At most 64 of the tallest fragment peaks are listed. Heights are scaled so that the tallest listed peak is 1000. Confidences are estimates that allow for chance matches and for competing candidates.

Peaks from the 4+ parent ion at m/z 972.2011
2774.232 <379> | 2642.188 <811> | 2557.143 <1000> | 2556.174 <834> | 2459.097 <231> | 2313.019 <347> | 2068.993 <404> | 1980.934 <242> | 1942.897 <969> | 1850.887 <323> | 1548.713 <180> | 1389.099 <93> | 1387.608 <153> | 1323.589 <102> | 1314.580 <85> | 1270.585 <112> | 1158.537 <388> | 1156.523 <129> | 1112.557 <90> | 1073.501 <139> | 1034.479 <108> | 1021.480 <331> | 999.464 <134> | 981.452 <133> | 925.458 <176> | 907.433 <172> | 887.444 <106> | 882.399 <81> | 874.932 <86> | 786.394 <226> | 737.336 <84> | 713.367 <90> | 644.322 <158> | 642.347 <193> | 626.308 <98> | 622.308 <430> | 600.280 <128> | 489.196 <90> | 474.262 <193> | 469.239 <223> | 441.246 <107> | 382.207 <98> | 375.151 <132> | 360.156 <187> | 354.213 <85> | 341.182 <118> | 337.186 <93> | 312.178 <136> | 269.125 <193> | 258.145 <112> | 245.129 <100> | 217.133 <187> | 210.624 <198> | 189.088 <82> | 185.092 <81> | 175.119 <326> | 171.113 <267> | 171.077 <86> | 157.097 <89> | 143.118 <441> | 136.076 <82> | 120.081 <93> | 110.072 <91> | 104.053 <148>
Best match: GLSTADVSPNGIMSPFDESMTSLNLYHNGIDFYHR
Match confidence: 0.99
Mods: none
Backbone bonds with an ion: 20 of 34
Species: Bacillus subtilis
Precursor neutral mass: 3884.775 Da
Residues whose order the peaks leave open: G1-L2, T4-V7, S8-G11, M13-S14, D17-E18, S22-L23, N24-Y26, G29-I30, F32-Y33
Fragment ions: 175.119 y_1; 312.178 y_2; 622.308 y_4; 737.336 y_5; 907.433 y_7; 1021.480 y_8; 1158.537 y_9; 1548.713 y_12; 874.932 y_14 2+; 925.458 y_15 2+; 1980.934 y_16; 1034.479 y_17 2+; 1156.523 y_19 2+; 2459.097 y_20; 2556.174 y_21; 2774.232 y_23; 1387.608 y_23 2+; 171.113 b_2; 258.145 b_3; 644.322 b_7; 999.464 b_11; 1112.557 b_12; 341.182 b_4-H2O; 626.308 b_7-H2O; 981.452 b_11-H2O; 143.118 a_2; 157.097 int SP-CO; 171.077 int ST-H2O; 185.092 int SP; 189.088 int ST; 217.133 int PF-CO; 245.129 int PF; 269.125 int PNG; 360.156 int PFD; 375.151 int STAD; 382.207 int PNGI; 489.196 int PFDE; 600.280 int PNGIMS; 104.053 imm(M); 110.072 imm(H); 120.081 imm(F); 136.076 imm(Y)

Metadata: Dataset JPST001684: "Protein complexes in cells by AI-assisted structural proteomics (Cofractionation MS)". Sampled organism(s): Bacillus subtilis subsp. subtilis str. 168. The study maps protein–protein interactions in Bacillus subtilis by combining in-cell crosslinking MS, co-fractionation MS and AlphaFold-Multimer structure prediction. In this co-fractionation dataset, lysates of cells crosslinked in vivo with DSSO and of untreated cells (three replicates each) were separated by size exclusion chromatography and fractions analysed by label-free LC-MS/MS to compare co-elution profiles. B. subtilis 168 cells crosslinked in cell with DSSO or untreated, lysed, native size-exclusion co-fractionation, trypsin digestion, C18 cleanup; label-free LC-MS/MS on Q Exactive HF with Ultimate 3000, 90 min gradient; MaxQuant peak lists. The digesting enzyme was trypsin.